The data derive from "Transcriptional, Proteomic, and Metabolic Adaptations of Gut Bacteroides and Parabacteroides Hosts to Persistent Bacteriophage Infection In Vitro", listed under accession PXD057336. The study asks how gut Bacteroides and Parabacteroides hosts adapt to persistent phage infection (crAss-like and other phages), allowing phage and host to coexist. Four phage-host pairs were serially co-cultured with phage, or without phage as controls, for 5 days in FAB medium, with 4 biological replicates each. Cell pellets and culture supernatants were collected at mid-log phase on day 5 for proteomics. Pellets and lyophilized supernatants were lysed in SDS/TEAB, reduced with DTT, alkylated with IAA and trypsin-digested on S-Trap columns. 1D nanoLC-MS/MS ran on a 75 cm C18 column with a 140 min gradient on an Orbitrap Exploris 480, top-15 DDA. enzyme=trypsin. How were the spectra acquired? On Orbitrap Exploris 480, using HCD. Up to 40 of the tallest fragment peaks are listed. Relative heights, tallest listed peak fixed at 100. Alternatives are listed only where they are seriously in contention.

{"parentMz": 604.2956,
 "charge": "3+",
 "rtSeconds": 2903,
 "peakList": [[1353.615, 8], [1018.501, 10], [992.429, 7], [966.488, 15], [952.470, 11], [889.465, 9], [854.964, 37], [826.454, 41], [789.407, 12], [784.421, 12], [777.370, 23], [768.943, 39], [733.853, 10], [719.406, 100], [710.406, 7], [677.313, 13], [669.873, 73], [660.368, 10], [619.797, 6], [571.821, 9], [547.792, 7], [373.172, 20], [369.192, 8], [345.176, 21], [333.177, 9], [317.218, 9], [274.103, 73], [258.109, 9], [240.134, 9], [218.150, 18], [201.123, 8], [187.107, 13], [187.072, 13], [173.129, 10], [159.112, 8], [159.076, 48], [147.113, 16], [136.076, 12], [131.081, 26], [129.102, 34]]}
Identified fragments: {"147.113": "y1 +K", "889.465": "y8", "1018.501": "y9 +E", "619.797": "y11²⁺ +GY", "1353.615": "y12 +D", "677.313": "y12²⁺", "733.853": "y13²⁺ +I", "777.370": "y14²⁺ +S", "159.076": "b2 +AS", "345.176": "b4 +VS", "129.102": "y1-H2O", "240.134": "b3-H2O", "131.081": "a2", "136.076": "imm. Y"}
Proposed peptides: {"ASVSIDGYETETADKPK": "confident"}
Molecular formula: C77H123N19O31
Theoretical neutral mass: 1809.8632 Da
Mass error: +1.0 ppm
Matched intensity: 30%
Cleavages seen: 8 of 16
Apparently also in the isolation window: TGDVVEGVIRPPKEGEK (3+), giving b3 274.103, y3 333.177, b4 373.172, y7 784.421